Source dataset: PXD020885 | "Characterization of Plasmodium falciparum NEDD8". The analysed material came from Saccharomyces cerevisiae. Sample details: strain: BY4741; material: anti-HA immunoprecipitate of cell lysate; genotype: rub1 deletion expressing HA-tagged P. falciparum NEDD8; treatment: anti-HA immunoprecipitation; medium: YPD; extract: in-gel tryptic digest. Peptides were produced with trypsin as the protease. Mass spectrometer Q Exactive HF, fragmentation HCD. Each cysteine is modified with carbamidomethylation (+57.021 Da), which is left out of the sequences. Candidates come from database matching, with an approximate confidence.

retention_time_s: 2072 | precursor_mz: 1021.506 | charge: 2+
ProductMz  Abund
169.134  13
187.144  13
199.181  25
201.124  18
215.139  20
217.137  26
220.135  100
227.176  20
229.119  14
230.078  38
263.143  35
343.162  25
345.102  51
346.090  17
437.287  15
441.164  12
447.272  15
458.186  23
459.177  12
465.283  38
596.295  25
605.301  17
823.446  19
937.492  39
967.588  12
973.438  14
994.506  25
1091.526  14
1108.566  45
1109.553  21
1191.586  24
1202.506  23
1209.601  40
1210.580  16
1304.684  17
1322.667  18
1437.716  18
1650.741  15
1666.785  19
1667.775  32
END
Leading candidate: IITHPNFNGNTLDNDIML (99%)
PTMs: none
Theoretical neutral mass: 2040.9939 Da
Share of listed intensity explained: 69%
Bonds covered: 10 of 17
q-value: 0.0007
Protein: Trypsin (P00761)
Organism: Sus scrofa
Precursor neutral mass: 2040.997 Da
Annotated peaks:
263.143  y2
605.301  y5
227.176  b2
465.283  b4
823.446  b7
937.492  b8
994.506  b9
1108.566  b10
1209.601  b11
1437.716  b13
1666.785  b15
447.272  b4-18
1091.526  b10-17
1191.586  b11-18
596.295  b11-18^2
1304.684  b12-18
199.181  a2
437.287  a4
187.144  internal IT-28
201.124  internal LD-28
215.139  internal IT
229.119  internal LD
230.078  internal DN
343.162  internal LDN
345.102  internal DND
458.186  internal LDND
1667.775  b15 13C